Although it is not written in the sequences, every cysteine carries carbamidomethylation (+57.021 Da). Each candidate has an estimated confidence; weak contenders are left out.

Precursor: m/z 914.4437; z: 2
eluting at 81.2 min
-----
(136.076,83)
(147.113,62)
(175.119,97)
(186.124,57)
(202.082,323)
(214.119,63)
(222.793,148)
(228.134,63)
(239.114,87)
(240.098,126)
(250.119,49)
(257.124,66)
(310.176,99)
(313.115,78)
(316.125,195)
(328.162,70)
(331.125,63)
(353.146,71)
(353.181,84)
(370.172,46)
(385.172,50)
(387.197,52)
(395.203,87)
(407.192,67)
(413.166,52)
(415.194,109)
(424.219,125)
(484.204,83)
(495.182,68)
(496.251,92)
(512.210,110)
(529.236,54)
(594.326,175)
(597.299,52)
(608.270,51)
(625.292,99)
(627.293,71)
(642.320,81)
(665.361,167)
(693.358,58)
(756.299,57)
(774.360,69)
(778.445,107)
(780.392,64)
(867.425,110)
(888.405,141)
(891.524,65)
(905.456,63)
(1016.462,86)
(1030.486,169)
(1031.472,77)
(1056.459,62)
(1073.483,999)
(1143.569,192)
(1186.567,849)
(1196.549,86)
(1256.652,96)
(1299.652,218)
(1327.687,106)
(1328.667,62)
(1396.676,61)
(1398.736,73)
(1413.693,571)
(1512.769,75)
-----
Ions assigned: 175.119 y1+ +R; 395.203 y3+ +GY; 496.251 y4+ +T; 627.293 y5+ +M; 774.360 y6+ +F; 888.405 y7+ +N; 1016.462 y8+ +Q; 1073.483 y9+ +G; 1186.567 y10+ +I; 1299.652 y11+ +I; 1413.693 y12+ +N; 1512.769 y13+ +V; 202.082 b2+ +SN; 316.125 b3+ +N; 415.194 b4+ +V; 529.236 b5+ +N; 642.320 b6+ +I; 1056.459 y9-NH3+; 1396.676 y12-NH3+; 512.210 b5-NH3+; 625.292 b6-NH3+; 387.197 a4+; 186.124 NV-CO internal; 214.119 NV internal; 228.134 NI internal; 328.162 NNV internal; 136.076 imm Y
Putative IDs: {"SNNVNIIGQNFMTGYR": "confident, 99%"}
Molecular formula: C78H122N24O25S
Monoisotopic mass: 1826.8734 Da
Error: -0.3 ppm
Intensity explained: 60%
Protein: Aspartic proteinase-like protein 1 (KK1_012928, A0A151THU3)
Species: Cajanus cajan
Residues whose order the peaks leave open: S1-N2, G14-Y15
Apparently also in the isolation window: QQLENCYLLAGINYK (2+, m/z 913.96): 147.113 y1+; 257.124 b2+; 310.176 y2+; 424.219 y3+; 594.326 y5+; 665.361 y6+; 778.445 y7+; 891.524 y8+; 1328.667 y11+

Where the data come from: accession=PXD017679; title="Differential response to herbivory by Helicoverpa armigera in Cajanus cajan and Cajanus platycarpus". Sample from Cajanus cajan. Leaf proteomes of pod borer susceptible Cajanus cajan and resistant wild relative Cajanus platycarpus are compared after Helicoverpa armigera herbivory. The design likely includes control and herbivore-fed leaves at time points such as 96 h. The sample: material: leaf. Proteolysis: trypsin. Instrument = Q Exactive HF.